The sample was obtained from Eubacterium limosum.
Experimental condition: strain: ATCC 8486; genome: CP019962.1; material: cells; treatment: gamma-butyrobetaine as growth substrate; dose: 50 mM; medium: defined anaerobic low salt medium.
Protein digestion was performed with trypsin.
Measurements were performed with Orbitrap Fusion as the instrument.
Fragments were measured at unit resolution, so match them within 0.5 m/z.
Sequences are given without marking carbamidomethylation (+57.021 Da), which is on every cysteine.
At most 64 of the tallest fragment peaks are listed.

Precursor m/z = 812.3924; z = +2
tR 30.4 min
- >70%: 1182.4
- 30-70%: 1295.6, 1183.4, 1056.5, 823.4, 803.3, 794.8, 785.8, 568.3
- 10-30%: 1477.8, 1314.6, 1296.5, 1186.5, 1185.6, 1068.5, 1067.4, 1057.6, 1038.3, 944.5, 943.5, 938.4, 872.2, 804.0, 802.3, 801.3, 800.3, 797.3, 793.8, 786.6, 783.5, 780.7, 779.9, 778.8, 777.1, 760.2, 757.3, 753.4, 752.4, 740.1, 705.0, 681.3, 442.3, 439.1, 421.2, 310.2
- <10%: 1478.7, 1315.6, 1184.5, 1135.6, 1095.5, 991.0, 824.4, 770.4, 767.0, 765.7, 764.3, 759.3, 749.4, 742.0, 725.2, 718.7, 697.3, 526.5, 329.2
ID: SGALLDEDAAIEEYK
ID confidence: 99%
Modified residues: none
Chemical formula: C70H110N16O28
Monoisotopic mass: 1622.7675 Da
Error: +1.7 ppm
Matched intensity: 58%
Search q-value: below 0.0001
Measured neutral mass: 1622.770 Da
Order taken from the database: S1-A3
Fragment matches: 310.2 (y2) | 329.2 (b4) | 421.2 (y3-H2O) | 439.1 (y3) | 442.3 (b5) | 568.3 (y4) | 681.3 (y5) | 705.0 (y12^2) | 752.4 (y6) | 803.3 (precursor-H2O^2) | 823.4 (y7) | 824.4 (y7 13C) | 938.4 (y8) | 943.5 (b10) | 1056.5 (b11) | 1057.6 (b11 13C) | 1067.4 (y9) | 1068.5 (y9 13C) | 1182.4 (y10) | 1183.4 (y10 13C) | 1185.6 (b12) | 1186.5 (b12 13C) | 1295.6 (y11) | 1296.5 (y11 13C) | 1314.6 (b13) | 1315.6 (b13 13C) | 1477.8 (b14) | 1478.7 (b14 13C)